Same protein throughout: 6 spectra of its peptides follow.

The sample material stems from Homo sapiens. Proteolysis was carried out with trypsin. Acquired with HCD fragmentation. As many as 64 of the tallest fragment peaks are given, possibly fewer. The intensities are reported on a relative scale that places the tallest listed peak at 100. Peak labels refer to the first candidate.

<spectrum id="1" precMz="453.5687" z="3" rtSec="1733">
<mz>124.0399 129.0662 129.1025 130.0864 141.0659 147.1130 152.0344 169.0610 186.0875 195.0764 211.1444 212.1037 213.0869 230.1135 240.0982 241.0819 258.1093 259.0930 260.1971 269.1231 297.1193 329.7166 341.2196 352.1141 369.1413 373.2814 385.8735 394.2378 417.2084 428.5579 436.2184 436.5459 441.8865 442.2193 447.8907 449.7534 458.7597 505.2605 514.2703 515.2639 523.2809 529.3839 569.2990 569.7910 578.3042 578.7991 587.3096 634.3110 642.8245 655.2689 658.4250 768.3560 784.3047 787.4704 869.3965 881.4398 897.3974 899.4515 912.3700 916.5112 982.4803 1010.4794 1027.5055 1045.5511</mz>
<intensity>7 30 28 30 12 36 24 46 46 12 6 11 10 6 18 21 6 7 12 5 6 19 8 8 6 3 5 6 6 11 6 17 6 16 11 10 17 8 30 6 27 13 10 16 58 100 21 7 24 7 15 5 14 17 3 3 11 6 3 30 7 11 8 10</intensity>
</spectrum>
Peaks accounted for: 147.1130 = y1 +K, 260.1971 = y2 +L, 373.2814 = y3 +L, 529.3839 = y4 +R, 658.4250 = y5 +E, 329.7166 = y5²⁺, 787.4704 = y6 +E, 394.2378 = y6²⁺, 916.5112 = y7 +E, 458.7597 = y7²⁺, 1045.5511 = y8 +E, 523.2809 = y8²⁺, 587.3096 = y9²⁺ +Q, 186.0875 = b2 +GQ, 129.1025 = y1-H2O, 130.0864 = y1-NH3, 449.7534 = y7-H2O²⁺, 514.2703 = y8-H2O²⁺, 578.3042 = y9-H2O²⁺, 578.7991 = y9-NH3²⁺, 642.8245 = y10-NH3²⁺, 169.0610 = b2-NH3, 297.1193 = b3-NH3, 447.8907 = prec-NH3³⁺, 230.1135 = internal QE-CO, 240.0982 = internal QE-H2O, 241.0819 = internal EE-H2O, 258.1093 = internal QE, 259.0930 = internal EE
Putative peptide: GQQEEEERLLK [99%]

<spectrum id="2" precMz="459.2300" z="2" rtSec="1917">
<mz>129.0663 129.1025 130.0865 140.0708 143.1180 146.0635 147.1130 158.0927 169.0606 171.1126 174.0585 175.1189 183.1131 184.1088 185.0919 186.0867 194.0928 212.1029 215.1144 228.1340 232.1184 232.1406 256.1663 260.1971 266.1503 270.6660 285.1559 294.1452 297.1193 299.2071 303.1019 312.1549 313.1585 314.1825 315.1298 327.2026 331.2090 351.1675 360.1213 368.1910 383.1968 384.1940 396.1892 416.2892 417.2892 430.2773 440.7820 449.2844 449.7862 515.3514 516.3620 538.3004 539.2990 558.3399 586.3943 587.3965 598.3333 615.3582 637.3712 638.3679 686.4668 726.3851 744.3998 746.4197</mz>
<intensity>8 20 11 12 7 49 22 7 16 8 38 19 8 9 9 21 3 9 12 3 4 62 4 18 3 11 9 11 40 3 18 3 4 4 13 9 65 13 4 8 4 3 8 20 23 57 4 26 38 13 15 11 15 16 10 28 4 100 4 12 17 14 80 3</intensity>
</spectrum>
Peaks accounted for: 175.1189 = y1 +R, 232.1406 = y2 +G, 331.2090 = y3 +V, 430.2773 = y4 +V, 558.3399 = y5 +Q, 615.3582 = y6 +G, 744.3998 = y7 +E, 174.0585 = b1 +[+42.0106]-M, 303.1019 = b2 +E, 360.1213 = b3 +G, 158.0927 = y1-NH3, 215.1144 = y2-NH3, 314.1825 = y3-NH3, 598.3333 = y6-NH3, 726.3851 = y7-H2O, 146.0635 = a1, 186.0867 = internal GQ, 228.1340 = internal QV, 256.1663 = internal VVG, 285.1559 = internal GQV, 297.1193 = internal EGQ-H2O, 315.1298 = internal EGQ, 327.2026 = internal QVV
Putative peptide: [+42.0106]-MEGQVVGR [99%]

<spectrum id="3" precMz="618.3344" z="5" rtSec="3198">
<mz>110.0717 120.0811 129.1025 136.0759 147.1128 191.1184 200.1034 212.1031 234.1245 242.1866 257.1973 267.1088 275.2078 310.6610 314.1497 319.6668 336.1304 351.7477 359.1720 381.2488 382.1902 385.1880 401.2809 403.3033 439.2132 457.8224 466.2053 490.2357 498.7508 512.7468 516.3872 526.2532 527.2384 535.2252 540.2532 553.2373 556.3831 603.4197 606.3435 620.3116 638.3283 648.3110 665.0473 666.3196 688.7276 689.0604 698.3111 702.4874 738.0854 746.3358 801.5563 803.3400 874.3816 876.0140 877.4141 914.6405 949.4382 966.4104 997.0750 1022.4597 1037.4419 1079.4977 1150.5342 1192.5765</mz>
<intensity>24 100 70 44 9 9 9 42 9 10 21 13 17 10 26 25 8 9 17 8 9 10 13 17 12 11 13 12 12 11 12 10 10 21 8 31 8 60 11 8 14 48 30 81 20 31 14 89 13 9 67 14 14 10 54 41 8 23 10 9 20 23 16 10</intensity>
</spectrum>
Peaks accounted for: 147.1128 = y1 +K, 275.2078 = y2 +K, 403.3033 = y3 +K, 516.3872 = y4 +L, 603.4197 = y5 +S, 702.4874 = y6 +V, 351.7477 = y6²⁺, 801.5563 = y7 +V, 401.2809 = y7²⁺, 914.6405 = y8 +L, 457.8224 = y8²⁺, 876.0140 = y14²⁺, 997.0750 = y17²⁺ +GGQ, 665.0473 = y17³⁺, 688.7276 = y18³⁺ +A, 200.1034 = b2 +AQ, 466.2053 = b4 +EH, 553.2373 = b5 +S, 666.3196 = b6 +L, 382.1902 = b7²⁺ +P, 877.4141 = b8 +N, 439.2132 = b8²⁺, 512.7468 = b9²⁺ +F, 949.4382 = b17²⁺, 129.1025 = y1-H2O, 257.1973 = y2-H2O, 535.2252 = b5-H2O, 648.3110 = b6-H2O, 1022.4597 = b18-NH3²⁺, 638.3283 = a6, 212.1031 = internal PN, 242.1866 = internal LK, 267.1088 = internal EH, 359.1720 = internal PNF, 110.0717 = H immonium, 120.0811 = F immonium, 136.0759 = Y immonium, 689.0604 = y18³⁺+i
Putative peptide: AQEHSLPNFAGGQHFFEYLLVVSLKKK [99%]

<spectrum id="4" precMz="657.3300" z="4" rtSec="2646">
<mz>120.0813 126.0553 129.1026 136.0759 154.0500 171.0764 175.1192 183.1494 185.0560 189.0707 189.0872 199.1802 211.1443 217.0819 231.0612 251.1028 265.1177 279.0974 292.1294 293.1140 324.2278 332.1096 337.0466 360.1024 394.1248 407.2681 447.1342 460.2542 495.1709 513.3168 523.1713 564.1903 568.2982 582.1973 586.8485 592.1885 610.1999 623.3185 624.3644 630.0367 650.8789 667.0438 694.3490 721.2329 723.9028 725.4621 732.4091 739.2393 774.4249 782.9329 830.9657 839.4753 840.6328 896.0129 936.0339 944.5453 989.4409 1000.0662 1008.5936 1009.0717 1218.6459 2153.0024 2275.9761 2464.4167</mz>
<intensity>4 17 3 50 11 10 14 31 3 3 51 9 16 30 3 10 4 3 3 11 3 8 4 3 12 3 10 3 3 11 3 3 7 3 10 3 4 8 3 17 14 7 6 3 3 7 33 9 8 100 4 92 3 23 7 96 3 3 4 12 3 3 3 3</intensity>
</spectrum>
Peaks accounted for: 175.1192 = y1 +R, 513.3168 = y8²⁺, 586.8485 = y9²⁺ +F, 650.8789 = y10²⁺ +Q, 732.4091 = y11²⁺ +Y, 782.9329 = y12²⁺ +T, 839.4753 = y13²⁺ +I, 896.0129 = y14²⁺ +I, 944.5453 = y15²⁺ +P, 630.0367 = y15³⁺, 1009.0717 = y16²⁺ +E, 217.0819 = b2 +SE, 332.1096 = b3 +D, 447.1342 = b4 +D, 610.1999 = b5 +Y, 739.2393 = b6 +E, 1008.5936 = y8-NH3, 723.9028 = y11-NH3²⁺, 774.4249 = y12-NH3²⁺, 830.9657 = y13-NH3²⁺, 936.0339 = y15-NH3²⁺, 1000.0662 = y16-H2O²⁺, 592.1885 = b5-H2O, 721.2329 = b6-H2O, 189.0872 = a2, 183.1494 = internal PI-CO, 211.1443 = internal PI, 231.0612 = internal DD, 251.1028 = internal DY-CO, 265.1177 = internal TY, 279.0974 = internal DY, 292.1294 = internal YQ, 293.1140 = internal YE, 324.2278 = internal PII, 360.1024 = internal EDD, 394.1248 = internal DDY, 523.1713 = internal EDDY, 120.0813 = F immonium, 136.0759 = Y immonium
Putative peptide: SEDDYEPIITYQFPKRENLLR [90%]

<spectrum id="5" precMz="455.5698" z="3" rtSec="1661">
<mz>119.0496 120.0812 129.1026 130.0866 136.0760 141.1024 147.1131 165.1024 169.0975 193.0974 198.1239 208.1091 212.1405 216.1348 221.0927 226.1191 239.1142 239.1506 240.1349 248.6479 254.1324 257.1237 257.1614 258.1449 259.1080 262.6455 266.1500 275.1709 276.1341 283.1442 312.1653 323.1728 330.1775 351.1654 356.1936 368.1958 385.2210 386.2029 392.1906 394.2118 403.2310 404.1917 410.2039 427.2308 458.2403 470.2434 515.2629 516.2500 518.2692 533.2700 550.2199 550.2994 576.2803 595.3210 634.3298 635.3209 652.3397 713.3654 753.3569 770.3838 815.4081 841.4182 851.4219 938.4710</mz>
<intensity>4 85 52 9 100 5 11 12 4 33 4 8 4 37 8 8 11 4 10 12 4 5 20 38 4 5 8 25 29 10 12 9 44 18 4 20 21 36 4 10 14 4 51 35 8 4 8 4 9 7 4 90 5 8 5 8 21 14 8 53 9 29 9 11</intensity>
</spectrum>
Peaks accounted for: 147.1131 = y1 +K, 275.1709 = y2 +Q, 403.2310 = y3 +Q, 550.2994 = y4 +F, 713.3654 = y5 +Y, 770.3838 = y6 +G, 841.4182 = y7 +A, 938.4710 = y8 +P, 518.2692 = y9²⁺ +P, 216.1348 = b2 +SK, 330.1775 = b3 +N, 427.2308 = b4 +P, 262.6455 = b5²⁺ +P, 595.3210 = b6 +A, 652.3397 = b7 +G, 815.4081 = b8 +Y, 129.1026 = y1-H2O, 130.0866 = y1-NH3, 257.1614 = y2-H2O, 258.1449 = y2-NH3, 385.2210 = y3-H2O, 386.2029 = y3-NH3, 533.2700 = y4-NH3, 753.3569 = y6-NH3, 198.1239 = b2-H2O, 312.1653 = b3-H2O, 410.2039 = b4-NH3, 254.1324 = b5-NH3²⁺, 634.3298 = b7-H2O, 635.3209 = b7-NH3, 141.1024 = internal PA-CO, 169.0975 = internal PA, 193.0974 = internal GY-CO, 221.0927 = internal GY, 226.1191 = internal PAG, 257.1237 = internal QQ, 266.1500 = internal PPA, 276.1341 = internal FQ, 323.1728 = internal PPAG, 404.1917 = internal FQQ, 120.0812 = F immonium, 136.0760 = Y immonium
Putative peptide: SKNPPAGYFQQK [99%]

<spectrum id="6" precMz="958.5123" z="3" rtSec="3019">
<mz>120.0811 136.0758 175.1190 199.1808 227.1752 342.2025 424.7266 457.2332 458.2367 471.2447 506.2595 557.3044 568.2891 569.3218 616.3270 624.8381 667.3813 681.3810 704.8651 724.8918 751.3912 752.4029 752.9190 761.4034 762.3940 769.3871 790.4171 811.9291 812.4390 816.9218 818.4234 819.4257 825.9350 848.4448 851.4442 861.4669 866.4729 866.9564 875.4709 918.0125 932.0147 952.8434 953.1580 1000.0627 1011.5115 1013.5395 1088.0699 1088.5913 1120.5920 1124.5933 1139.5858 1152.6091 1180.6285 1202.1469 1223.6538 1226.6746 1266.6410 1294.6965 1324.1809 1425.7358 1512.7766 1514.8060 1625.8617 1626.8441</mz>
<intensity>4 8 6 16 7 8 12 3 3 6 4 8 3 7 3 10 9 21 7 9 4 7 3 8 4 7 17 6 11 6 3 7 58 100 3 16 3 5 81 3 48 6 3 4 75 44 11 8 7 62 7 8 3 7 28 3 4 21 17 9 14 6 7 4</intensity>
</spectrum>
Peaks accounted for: 175.1190 = y1 +R, 751.3912 = y6, 848.4448 = y7 +P, 424.7266 = y7²⁺, 1011.5115 = y8 +Y, 506.2595 = y8²⁺, 1124.5933 = y9 +I, 1223.6538 = y10 +V, 1294.6965 = y11 +A, 1425.7358 = y12 +M, 1512.7766 = y13 +S, 1625.8617 = y14 +I, 1152.6091 = y19²⁺, 1202.1469 = y20²⁺ +V, 1324.1809 = y22²⁺ +DE, 227.1752 = b2 +IL, 342.2025 = b3 +D, 471.2447 = b4 +E, 624.8381 = b10²⁺, 681.3810 = b11²⁺ +I, 724.8918 = b12²⁺ +S, 790.4171 = b13²⁺ +M, 825.9350 = b14²⁺ +A, 875.4709 = b15²⁺ +V, 932.0147 = b16²⁺ +I, 1013.5395 = b17²⁺ +Y, 704.8651 = y12-NH3²⁺, 616.3270 = b10-NH3²⁺, 816.9218 = b14-H2O²⁺, 866.4729 = b15-H2O²⁺, 866.9564 = b15-NH3²⁺, 199.1808 = a2, 952.8434 = prec-NH3³⁺, 120.0811 = F immonium, 136.0758 = Y immonium
Putative peptide: ILDEVEKRHQISMAVIYPFMQGLR [99%]

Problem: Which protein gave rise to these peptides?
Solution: DENN domain-containing protein 2D (DENND2D, Q9H6A0).

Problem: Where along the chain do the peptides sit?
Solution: MEGQVVGR (1-8), AQEHSLPNFAGGQHFFEYLLVVSLKKK (39-65), SEDDYEPIITYQFPKRENLLR (67-87), GQQEEEERLLK (88-98), ILDEVEKRHQISMAVIYPFMQGLR (169-192), SKNPPAGYFQQK (441-452).

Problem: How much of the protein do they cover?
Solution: Of the 471 residues in the protein, the peptides cover 103, or 22%.